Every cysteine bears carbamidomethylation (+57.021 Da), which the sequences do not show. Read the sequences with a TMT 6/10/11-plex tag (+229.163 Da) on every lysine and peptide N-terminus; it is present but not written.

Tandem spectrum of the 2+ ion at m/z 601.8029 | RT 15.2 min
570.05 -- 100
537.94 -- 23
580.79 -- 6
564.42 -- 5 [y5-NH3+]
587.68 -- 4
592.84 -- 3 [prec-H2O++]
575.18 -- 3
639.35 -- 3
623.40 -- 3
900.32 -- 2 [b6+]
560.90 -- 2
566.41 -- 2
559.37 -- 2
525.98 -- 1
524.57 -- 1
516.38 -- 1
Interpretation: AGTYYDGAR
Confidence in the match: 90%
Protein's organism: Homo sapiens; Observed mass: 1201.591 Da

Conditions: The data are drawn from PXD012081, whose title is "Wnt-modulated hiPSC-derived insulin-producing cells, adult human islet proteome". Source species: Homo sapiens. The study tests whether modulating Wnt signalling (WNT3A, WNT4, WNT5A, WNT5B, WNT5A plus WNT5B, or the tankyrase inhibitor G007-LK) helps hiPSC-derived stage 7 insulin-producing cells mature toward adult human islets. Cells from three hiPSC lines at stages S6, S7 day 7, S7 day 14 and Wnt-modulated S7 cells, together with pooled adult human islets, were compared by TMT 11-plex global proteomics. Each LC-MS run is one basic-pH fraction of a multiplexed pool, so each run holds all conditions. Sample details: run type: fraction series; material: hiPSC-derived pancreatic endocrine cells and adult pancreatic islets (mixed in TMT pool); extract: basic pH reversed-phase peptide fraction. Proteins were proteolysed with trypsin. The instrument in this experiment was Orbitrap Fusion; ions were fragmented by CID. Expect fragment mass errors of up to 0.5 m/z.